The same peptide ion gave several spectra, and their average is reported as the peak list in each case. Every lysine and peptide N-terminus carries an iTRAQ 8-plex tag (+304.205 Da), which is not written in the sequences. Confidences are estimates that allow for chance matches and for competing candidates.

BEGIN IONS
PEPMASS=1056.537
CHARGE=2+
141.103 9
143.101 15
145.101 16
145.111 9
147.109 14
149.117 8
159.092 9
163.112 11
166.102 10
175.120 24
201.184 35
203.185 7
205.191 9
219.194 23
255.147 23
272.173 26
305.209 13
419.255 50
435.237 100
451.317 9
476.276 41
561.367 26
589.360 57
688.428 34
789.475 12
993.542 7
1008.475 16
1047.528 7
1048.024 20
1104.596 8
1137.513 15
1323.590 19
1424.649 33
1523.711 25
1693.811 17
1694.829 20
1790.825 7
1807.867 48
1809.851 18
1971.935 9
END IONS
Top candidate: NGLVTWETQQTDYPR (prob. 99%)
Modifications: only the fixed ones | Molecular formula: C86[13C]7H142N25[15N]O30 | Residues the ladder does not order: T8-D12
Peaks accounted for:
159.092	imm(W)
175.120	y1
255.147	y2-NH3
272.173	y2
305.209	whole tag
419.255	b1
435.237	y3
476.276	b2
561.367	a3
589.360	b3
688.428	b4
789.475	b5
1008.475	y8
1047.528	precursor-H2O++
1048.024	precursor-NH3++
1104.596	b7
1137.513	y9
1323.590	y10
1424.649	y11
1523.711	y12
1693.811	y14
1694.829	y14 iso1

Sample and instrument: Sample origin: Escherichia coli. The experiment used HCD for fragmentation.